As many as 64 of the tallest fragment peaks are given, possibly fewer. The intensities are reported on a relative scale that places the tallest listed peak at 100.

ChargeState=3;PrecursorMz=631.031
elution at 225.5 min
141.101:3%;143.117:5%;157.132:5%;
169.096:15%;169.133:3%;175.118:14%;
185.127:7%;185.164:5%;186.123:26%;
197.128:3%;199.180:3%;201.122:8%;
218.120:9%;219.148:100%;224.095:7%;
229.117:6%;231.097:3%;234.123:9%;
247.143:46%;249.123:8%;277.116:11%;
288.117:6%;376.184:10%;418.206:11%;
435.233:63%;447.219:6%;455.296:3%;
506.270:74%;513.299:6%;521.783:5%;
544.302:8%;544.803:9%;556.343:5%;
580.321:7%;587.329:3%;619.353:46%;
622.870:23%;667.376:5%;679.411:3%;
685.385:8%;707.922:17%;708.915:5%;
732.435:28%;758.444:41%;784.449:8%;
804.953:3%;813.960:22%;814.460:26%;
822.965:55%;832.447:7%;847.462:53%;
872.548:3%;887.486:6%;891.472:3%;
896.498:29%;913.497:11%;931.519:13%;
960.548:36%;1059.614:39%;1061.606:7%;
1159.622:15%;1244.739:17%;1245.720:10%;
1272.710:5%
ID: VFETGIK[Carbamidomethyl]VIDLLAPYR
Certainty: 90%
Could also be: none
Mods: carbamidomethylation on K7
Molecular formula: C89H143N21O24
Monoisotopic mass: 1890.0615 Da
Bond coverage: 14 of 15
Order taken from the database: P14-Y15
Annotated peaks:
- int(AP-CO), 141.101
- int(LA-CO), 157.132
- int(AP), 169.096
- y1, 175.118
- int(LA), 185.127
- int(ID-CO), 201.122
- y3++, 218.120
- a2, 219.148
- int(ID), 229.117
- int(ET), 231.097
- b2, 247.143
- int(FE-CO), 249.123
- int(FE), 277.116
- int(ETG), 288.117
- b3, 376.184
- y3-NH3, 418.206
- y3, 435.233
- int(GIK[Carbamidomethyl]V), 455.296
- y4, 506.270
- int(K[Carbamidomethyl]VID), 513.299
- b10++, 580.321
- y5, 619.353
- y10++, 622.870
- y11++, 679.411
- y12++, 707.922
- y6, 732.435
- y13++, 758.444
- y14-H2O++, 813.960
- y14-NH3++, 814.460
- y14++, 822.965
- b7, 832.447
- y7, 847.462
- y15-H2O++, 887.486
- y15++, 896.498
- b8, 931.519
- y8, 960.548
- y9, 1059.614
- b10, 1159.622
- y10, 1244.739
- b11, 1272.710

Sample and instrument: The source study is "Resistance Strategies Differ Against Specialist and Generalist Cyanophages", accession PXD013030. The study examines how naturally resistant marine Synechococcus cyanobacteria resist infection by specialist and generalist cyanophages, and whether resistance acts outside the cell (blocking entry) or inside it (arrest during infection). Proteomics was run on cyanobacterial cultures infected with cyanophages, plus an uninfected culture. Experimental condition: organism: Synechococcus; treatment: cyanophage infection. Protein cleavage by trypsin. Spectra were acquired by HCD fragmentation; the instrument was Q Exactive.